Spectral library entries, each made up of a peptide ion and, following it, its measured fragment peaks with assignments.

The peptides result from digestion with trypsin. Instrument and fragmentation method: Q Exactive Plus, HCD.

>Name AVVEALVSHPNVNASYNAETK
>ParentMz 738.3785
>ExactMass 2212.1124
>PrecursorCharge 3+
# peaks
171.112=100 = b2, 173.127=59, 175.117=10, 185.127=11, 185.163=11, 198.085=8, 199.179=9, 201.086=15, 201.122=63, 212.102=20
213.158=8, 216.096=10, 225.096=18, 225.121=24, 225.158=10, 228.133=11, 229.117=48, 230.113=9, 230.148=9 = y2-H2O, 240.132=9
242.148=76, 246.179=9, 248.159=31 = y2, 258.143=28, 270.179=26 = b3, 298.137=9, 300.154=40 = int VEA, 311.169=14 = int PNV, 317.216=11, 324.165=10 = int VSH
329.180=26, 333.211=11, 341.180=15, 357.212=9, 359.191=10 = y3-H2O, 368.190=15, 369.174=26, 371.189=12, 377.197=10 = y3, 386.202=18
399.224=9 = b4, 412.218=18, 413.235=12 = int VEAL, 430.229=9 = y4-H2O, 448.238=10 = y4, 454.270=12, 468.244=17, 471.289=11, 511.283=10, 562.279=11 = y5
591.315=9, 614.346=69, 615.357=20, 619.309=12, 620.323=10, 629.333=13, 637.324=10, 654.310=16 = y12++, 706.879=9, 710.380=9
713.839=10 = y13-H2O++, 714.336=15 = y13-H2O++ iso1, 715.399=34, 719.393=17, 720.388=25, 722.843=14 = y13++, 725.348=14 = y6, 729.884=13, 732.361=13, 766.353=16 = y14++
776.381=9, 812.375=24 = y7, 815.890=20 = y15++, 830.415=8, 848.430=30, 872.432=24 = y16++, 878.457=73, 883.415=13 = y8, 899.432=10 = y17-NH3++, 907.950=33 = y17++
908.450=42 = y17++ iso1, 937.472=12, 947.496=61, 963.461=13 = y18-H2O++, 972.471=27 = y18++, 977.524=84, 979.517=11, 997.451=21 = y9, 1022.006=18 = y19++, 1022.506=36 = y19++ iso1
1046.563=22, 1089.562=11, 1090.603=9, 1096.518=10 = y10, 1147.618=42, 1216.635=9, 1234.662=91, 1290.590=11 = y12-NH3, 1307.615=95 = y12, 1531.705=11 = y14
Confidence: very high

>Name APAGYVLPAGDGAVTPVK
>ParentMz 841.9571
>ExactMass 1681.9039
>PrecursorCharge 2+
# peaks
120.081=14, 127.086=11, 129.102=21 = y1-H2O, 130.086=8 = y1-NH3, 136.075=16 = immonium Y, 141.102=11 = a2, 143.117=4, 147.112=16 = y1, 155.080=4, 159.091=6
166.086=7, 169.096=14 = b2, 169.133=4, 171.075=4, 171.111=4, 173.091=3, 183.112=4, 185.128=4, 187.086=6, 187.107=5
197.127=5, 199.107=3, 201.086=4, 201.123=7, 215.138=4, 218.149=4, 219.078=4, 222.122=4 = b3-H2O, 226.117=15 = int PAG, 228.133=4 = int GAV
229.117=4, 240.133=6 = b3, 243.144=6, 244.128=3, 247.110=9, 258.161=10, 286.154=27, 297.155=11 = b4, 318.146=9, 320.159=6 = int GYV
343.232=20 = y3, 358.175=3, 361.185=14, 385.222=8, 389.180=17 = int PAGY, 391.194=7 = int AGYV, 432.222=20, 444.280=14 = y4, 460.211=16, 488.250=19 = int PAGYV
504.283=3, 514.266=6, 516.312=3, 531.291=21 = a6, 539.758=4, 540.257=9, 559.286=31 = b6, 568.272=8, 573.312=5, 601.333=14 = int PAGYVL
627.352=5, 634.309=5, 644.377=14 = a7, 648.319=4, 651.302=10, 669.314=12, 671.408=24 = y7, 672.372=12 = b7, 711.350=7, 721.332=8
764.391=3, 786.429=6 = y8, 803.424=4, 809.903=3, 834.420=4, 865.440=4, 914.500=7 = y10, 980.436=3, 981.446=3, 993.541=9 = y11-H2O
1011.542=100 = y11, 1013.537=5, 1014.504=9, 1015.508=15, 1078.505=11, 1079.509=18, 1085.540=4, 1086.544=7, 1106.608=3 = y12-H2O, 1124.629=28 = y12
1149.553=6, 1150.549=6, 1169.590=3, 1223.699=14 = y13, 1233.579=8, 1267.637=3, 1297.582=4, 1332.649=5, 1443.779=3 = y15, 1514.822=3 = y16
Confidence: very high

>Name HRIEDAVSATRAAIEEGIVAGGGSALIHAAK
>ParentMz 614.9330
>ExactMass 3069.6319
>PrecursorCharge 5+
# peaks
215.132=5, 218.143=3 = y6+++, 227.168=10, 229.111=3, 242.142=5, 289.179=6, 294.172=5, 316.111=4 = int EDA, 326.156=5, 355.231=4
361.680=7 = b6++, 365.217=7, 411.215=6 = b7++, 426.243=14 = y4, 434.253=3 = y9++, 462.763=4 = y10++, 480.242=5, 491.274=11 = y11++, 526.792=10 = y12++, 533.601=5
539.328=11 = y5, 540.948=7 = b15+++, 571.319=6, 583.962=6 = b16+++, 587.222=3, 593.327=8, 594.338=3, 596.207=3, 602.969=6 = b17+++, 619.826=4
628.831=6, 651.313=8 = b5, 652.405=10 = y6, 653.418=4, 654.334=3 = b12++, 667.877=4, 670.349=4, 670.849=5, 672.391=3, 679.355=10
689.858=11 = b13++, 693.367=4, 706.410=6, 707.372=6, 722.353=13 = b6, 723.343=3, 723.440=7 = y7, 724.432=4, 732.401=4, 735.865=4
736.384=6, 744.874=12, 746.398=22 = b14++, 753.389=4, 753.883=6, 754.384=10 = b23+++, 764.403=7, 772.943=11, 777.446=13, 791.384=7
799.895=9, 800.392=22, 808.902=5, 810.486=6 = y8, 810.919=22 = b15++, 821.423=6 = b7, 822.444=4, 828.419=3, 829.444=3, 833.427=6
835.435=7, 837.462=4, 847.423=5, 865.440=4, 867.505=7 = y9, 875.441=8 = b16++, 876.521=9, 889.954=5, 890.454=6, 894.950=3 = b17-H2O++
895.450=6 = b17-H2O++ iso1, 903.951=100 = b17++, 906.468=4, 924.523=9 = y10, 929.456=3, 946.497=15, 960.491=33 = b18++, 963.522=4 = y11-H2O, 981.539=27 = y11, 986.483=8
987.511=6, 1004.571=10, 1010.026=3 = b19++, 1010.523=6 = b19++ iso1, 1052.577=17 = y12, 1099.559=3, 1141.626=4, 1151.642=3 = y13, 1256.661=3, 1357.694=3
Confidence: very high

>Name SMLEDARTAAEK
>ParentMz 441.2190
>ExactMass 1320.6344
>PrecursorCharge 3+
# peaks
97.665=4, 101.071=5, 101.107=2 = immonium K, 102.055=15 = immonium E, 104.053=10 = immonium M, 110.071=11, 112.087=3 = immonium R-NH3, 115.086=3, 120.080=21, 125.070=2
129.065=2, 129.102=47 = y1-H2O, 130.086=30 = y1-NH3, 136.075=18, 143.081=100, 143.118=3, 147.112=39 = y1, 157.133=2, 159.076=2, 171.075=3
172.115=3, 173.091=2, 173.128=2, 175.118=7, 187.107=2, 187.144=4, 191.084=52 = a2, 191.116=7, 197.128=3, 201.122=4
207.112=2, 215.138=15, 217.136=7, 218.149=3, 219.079=17 = b2, 219.113=2, 231.112=7, 237.121=12, 240.132=5, 243.133=8
246.155=2, 249.122=2, 258.144=12 = y2-H2O, 259.107=2, 260.197=2, 265.117=3, 276.153=6 = y2, 347.196=5, 358.161=3 = int LED, 365.197=3 = y7-NH3++
370.218=3, 373.710=22 = y7++, 385.206=2, 397.162=2, 413.260=19, 414.268=4, 431.223=6 = y8++, 460.285=2, 471.266=3, 478.266=3
486.737=4 = y9-H2O++, 495.743=15 = y9++, 517.330=2, 519.276=3 = y5, 522.782=2, 523.277=2, 535.268=2, 543.295=3, 543.778=2 = y10-NH3++, 552.285=35 = y10++
561.318=2, 572.312=4, 586.291=2, 600.308=9, 607.309=4, 616.402=4, 617.804=3 = y11++, 618.317=4, 621.285=2, 644.296=2
687.336=4, 715.329=8, 729.382=3 = y7-NH3, 733.337=3, 743.397=2, 746.412=8 = y7, 751.328=3, 757.384=5, 800.428=4, 816.373=2
828.417=9, 843.424=2 = y8-H2O, 844.388=7, 861.438=12 = y8, 929.461=7, 957.456=12, 972.463=2 = y9-H2O, 974.461=2, 975.468=3, 990.481=8 = y9
Confidence: very high

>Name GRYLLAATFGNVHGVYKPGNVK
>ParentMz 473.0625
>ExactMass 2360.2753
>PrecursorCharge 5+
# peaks
172.070=9 = int GN, 173.091=13 = int AT, 173.128=6, 177.101=6 = int FG-CO, 185.128=5 = int LA, 185.164=7, 195.087=6 = int HG, 197.103=12 = b2-NH3, 199.179=5, 201.122=5
203.117=5, 205.096=7 = int FG, 214.130=17 = b2, 221.127=74 = int TF-CO, 226.117=5 = int AAT-H2O, 231.112=13 = int TF-H2O, 231.643=23, 237.133=6 = int VH, 244.128=4 = int AAT, 246.179=6 = y2
249.122=10 = int TF, 257.651=16 = y5++, 265.675=15, 267.162=11, 269.123=16 = int PGN, 288.185=43, 292.164=8 = int YK, 294.154=8 = int VHG, 302.681=6, 319.138=9 = int FGN
323.703=36, 340.196=12, 349.197=12 = a3, 359.222=11, 360.164=6 = b3-NH3, 368.191=15 = int PGNV, 377.191=32 = b3, 380.201=10, 386.203=5, 394.220=4
408.196=13 = int GNVH, 417.244=10 = y4, 445.256=6, 456.916=12 = y13+++, 457.258=10, 457.585=5, 462.280=37 = a4, 465.213=6, 466.936=4, 481.274=12 = y9++
490.275=97 = b4, 496.286=7, 497.278=6 = b9++, 505.938=15 = y14+++, 514.296=100 = y5, 516.294=11, 527.268=5, 528.273=5, 533.319=7, 533.614=6
533.949=7, 536.291=6, 543.285=6, 549.803=55 = y10++, 555.260=6, 557.295=11, 561.311=17, 564.286=15, 575.365=31 = a5, 585.310=5
599.338=10 = y11++, 603.359=69 = b5, 612.291=5, 632.349=7 = b12++, 636.344=6, 642.396=12 = y6, 646.399=22 = a6, 656.359=11 = y12++, 671.336=7, 674.394=56 = b6
675.867=5, 676.362=11 = y13-NH3++, 684.868=79 = y13++, 711.355=10, 717.443=9, 727.350=11, 735.413=11, 745.433=18 = b7, 749.896=5 = y14-NH3++, 758.402=39 = y14++
805.452=26 = y7, 808.926=9 = y15++, 813.913=5, 814.416=7, 815.435=6, 855.441=7, 874.418=6, 904.524=9 = y8, 961.540=46 = y9, 1098.602=17 = y10
Confidence: very high

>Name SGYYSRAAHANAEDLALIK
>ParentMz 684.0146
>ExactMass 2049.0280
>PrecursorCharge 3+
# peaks
143.117=13, 147.112=81 = y1, 157.133=11 = int LA-CO, 159.076=8, 169.133=13, 173.091=15, 173.128=24, 175.118=22, 183.148=10, 185.128=8 = int LA
185.164=11, 186.087=12 = int AN, 187.070=14, 187.107=8, 187.144=18 = y3++, 197.127=10, 199.180=12, 200.139=9, 201.123=26 = int DL-CO, 207.112=10
211.143=12, 215.138=18, 217.081=11, 229.118=12 = int DL, 235.144=11, 242.185=10 = y2-H2O, 243.133=10, 244.165=11, 246.180=9, 249.159=30
258.144=11, 260.196=37 = y2, 270.181=12, 277.154=12, 282.180=8, 300.154=9 = int DLA, 308.123=12 = b3, 324.227=10, 327.167=16, 328.114=10
360.673=9, 373.279=10 = y3, 395.266=10, 413.201=10, 483.229=38, 497.227=29 = b9++, 499.322=10, 532.751=15 = b10++, 557.403=10 = y5, 589.766=29 = b11++
625.283=19 = b12++, 652.349=13, 661.340=11, 666.339=15, 667.364=12, 675.328=9, 675.821=9, 678.678=13, 686.326=9, 689.814=12 = b13++
738.806=21 = b14-NH3++, 747.320=100 = b14++, 777.381=16, 785.933=15, 789.870=18, 794.397=22, 795.862=8, 801.474=10 = y7, 803.863=50 = b15++, 817.417=10
825.904=11, 828.400=17 = a8, 830.389=9 = b16-H2O++, 830.877=8 = b16-NH3++, 839.381=72 = b16++, 855.405=11, 856.391=62 = b8, 871.962=12 = y16++, 872.494=21 = y8, 896.433=12
904.415=10, 907.481=16, 908.484=16, 920.448=10, 933.449=12, 976.500=8, 984.443=8, 986.558=17 = y9, 987.549=10, 989.460=13
993.453=21 = b9, 1020.588=8, 1041.593=12, 1057.584=15 = y10, 1064.503=8 = b10, 1090.505=30, 1092.525=8, 1106.507=10, 1153.584=8, 1253.590=8
Confidence: very high